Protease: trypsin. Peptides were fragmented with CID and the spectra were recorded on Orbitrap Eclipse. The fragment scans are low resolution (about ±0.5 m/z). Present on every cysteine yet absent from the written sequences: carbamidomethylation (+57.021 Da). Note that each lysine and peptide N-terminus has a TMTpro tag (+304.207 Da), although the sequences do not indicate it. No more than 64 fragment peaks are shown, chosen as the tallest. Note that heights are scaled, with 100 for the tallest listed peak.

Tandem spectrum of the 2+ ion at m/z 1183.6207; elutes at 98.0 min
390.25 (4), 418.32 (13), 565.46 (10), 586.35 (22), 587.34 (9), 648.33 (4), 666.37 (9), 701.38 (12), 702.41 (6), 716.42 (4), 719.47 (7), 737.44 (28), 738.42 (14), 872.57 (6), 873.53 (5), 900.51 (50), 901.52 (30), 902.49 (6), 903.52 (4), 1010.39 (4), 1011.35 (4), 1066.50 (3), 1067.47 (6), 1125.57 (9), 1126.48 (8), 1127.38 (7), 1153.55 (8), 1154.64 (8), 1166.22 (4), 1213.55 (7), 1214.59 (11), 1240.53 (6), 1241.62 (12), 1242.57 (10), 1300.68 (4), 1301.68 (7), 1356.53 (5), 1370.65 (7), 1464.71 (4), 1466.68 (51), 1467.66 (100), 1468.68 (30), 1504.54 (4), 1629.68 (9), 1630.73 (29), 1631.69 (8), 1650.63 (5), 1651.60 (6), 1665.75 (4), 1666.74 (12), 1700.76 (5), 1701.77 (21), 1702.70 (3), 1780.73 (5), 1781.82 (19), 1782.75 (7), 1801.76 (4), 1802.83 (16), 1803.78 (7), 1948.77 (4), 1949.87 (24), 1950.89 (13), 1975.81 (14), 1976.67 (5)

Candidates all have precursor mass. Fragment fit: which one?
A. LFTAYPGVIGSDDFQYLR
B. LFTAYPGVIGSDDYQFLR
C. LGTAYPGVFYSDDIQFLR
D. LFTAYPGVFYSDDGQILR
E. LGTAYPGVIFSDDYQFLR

D, which is LFTAYPGVFYSDDGQILR. Matched b and y ions per candidate: 13 for A, 14 for B, 4 for C, 19 for D and 4 for E.

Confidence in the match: 0.99
Ions assigned:
| m/z | ion |
|---|---|
| 1466.68 | y13 |
| 900.51 | b5 |
| 901.52 | b5+i |
| 737.44 | b4 |
| 586.35 | y5 |
| 738.42 | b4+i |
| 418.32 | b1 |
| 701.38 | y6 |
| 565.46 | b2 |
| 666.37 | b3 |
| 587.34 | y5+i |
| 1125.57 | a8 |
| 1629.68 | y14 |
| 1153.55 | b8 |
| 1154.64 | b8+i |
| 1213.55 | y10 |
| 719.47 | b4-H2O |
| 872.57 | a5 |
| 702.41 | y6+i |
| 1700.76 | y15 |
| 1780.73 | b13 |
| 1801.76 | y16 |
| 1300.68 | b9 |
| 1665.75 | b12 |
| 390.25 | a1 |
| 1066.50 | y9 |